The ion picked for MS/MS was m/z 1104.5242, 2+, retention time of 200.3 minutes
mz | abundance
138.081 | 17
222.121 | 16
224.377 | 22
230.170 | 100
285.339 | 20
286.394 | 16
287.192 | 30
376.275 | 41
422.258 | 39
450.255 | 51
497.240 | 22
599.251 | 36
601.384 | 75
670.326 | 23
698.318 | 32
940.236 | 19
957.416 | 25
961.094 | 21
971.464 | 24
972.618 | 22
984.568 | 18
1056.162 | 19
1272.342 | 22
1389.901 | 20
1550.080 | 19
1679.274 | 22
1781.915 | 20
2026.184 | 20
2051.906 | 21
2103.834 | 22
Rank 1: [TMT6plex]-GYC[Methylthio]VMQGYWDEPQK[TMT6plex]
Estimated probability: 99%
Other possibilities: none
Mods: a TMT 6/10/11-plex tag on the N-terminus, methylthio (MMTS) blocking on C3 and a TMT 6/10/11-plex tag on K14
Precursor error: +3.8 ppm
Matched intensity: 53%
Bond coverage: 7 of 13
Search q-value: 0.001
Protein's organism: Oryctolagus cuniculus
Observed mass: 2207.034 Da
Interpreted peaks: 230.170 -> tag ion | 287.192 -> b1 | 376.275 -> y1 | 422.258 -> a2 | 450.255 -> b2 | 599.251 -> b3 | 601.384 -> y3 | 670.326 -> a4 | 698.318 -> b4 | 957.416 -> b6

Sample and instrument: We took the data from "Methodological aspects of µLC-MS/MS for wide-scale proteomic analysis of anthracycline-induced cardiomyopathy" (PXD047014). Species of origin: Oryctolagus cuniculus. The study tests whether microflow LC-MS/MS can replace nanoflow LC-MS/MS for deep TMT-based proteomics, applied to rabbit left ventricular myocardium from severe daunorubicin-induced cardiomyopathy. Three daunorubicin-treated and three saline control rabbits were TMT-labelled, pooled, and analysed after 1D or 2D (high-pH fractionation) separation. Recorded for this sample: strain: New Zealand White; material: left ventricular myocardium; tmt channels: daunorubicin-treated and saline control, 3 animals each. The digesting enzyme was trypsin. These are HCD spectra acquired on Q Exactive.